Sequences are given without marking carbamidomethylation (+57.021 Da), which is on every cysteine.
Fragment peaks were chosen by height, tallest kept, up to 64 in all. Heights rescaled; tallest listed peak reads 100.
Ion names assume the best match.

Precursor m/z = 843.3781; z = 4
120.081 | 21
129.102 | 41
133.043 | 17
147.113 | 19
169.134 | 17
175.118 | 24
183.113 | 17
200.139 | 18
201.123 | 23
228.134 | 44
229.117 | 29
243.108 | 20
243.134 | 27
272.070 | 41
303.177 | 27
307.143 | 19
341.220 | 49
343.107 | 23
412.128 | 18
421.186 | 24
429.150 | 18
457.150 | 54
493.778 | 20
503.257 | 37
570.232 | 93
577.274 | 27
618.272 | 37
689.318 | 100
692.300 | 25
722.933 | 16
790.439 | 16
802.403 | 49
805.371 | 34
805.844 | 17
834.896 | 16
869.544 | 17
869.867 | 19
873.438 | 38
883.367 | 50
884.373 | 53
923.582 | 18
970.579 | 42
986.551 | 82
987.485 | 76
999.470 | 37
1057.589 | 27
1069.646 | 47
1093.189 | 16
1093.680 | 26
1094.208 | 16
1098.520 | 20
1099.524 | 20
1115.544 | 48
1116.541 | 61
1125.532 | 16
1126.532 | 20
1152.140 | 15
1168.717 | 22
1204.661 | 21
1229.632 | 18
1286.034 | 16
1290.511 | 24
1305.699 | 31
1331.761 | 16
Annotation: 228.134 b2, 129.102 y1-H2O, 999.470 y9, 577.274 y5, 692.300 y6, 421.186 y3, 120.081 F immonium, 147.113 y1, 307.143 y2, 869.867 y15(2+), 200.139 a2, 133.043 C(cam) immonium
Top hit: INQTDTKPVQMMNMEATFCMGHIDGVNCK
Reliability: highly likely, 90%
Mods: only the fixed ones | Molecular formula: C138H224N40O46S6 | Monoisotopic mass: 3369.4743 Da | Error: +2.7 ppm | Intensity explained: 16% | Bonds covered: 8 of 28 | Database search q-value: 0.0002 | Species: Bos taurus | Order not shown by the fragments: I1-N2, Q3-M14, E15-M20, G21-I23, G25-V26

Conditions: Origin (species): Bos taurus. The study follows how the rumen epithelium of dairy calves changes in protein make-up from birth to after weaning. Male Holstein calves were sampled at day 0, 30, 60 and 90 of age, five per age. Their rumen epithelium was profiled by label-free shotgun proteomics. Enzyme used for proteolysis: trypsin. The mass spectrometer used was Q Exactive HF, with HCD as the fragmentation method.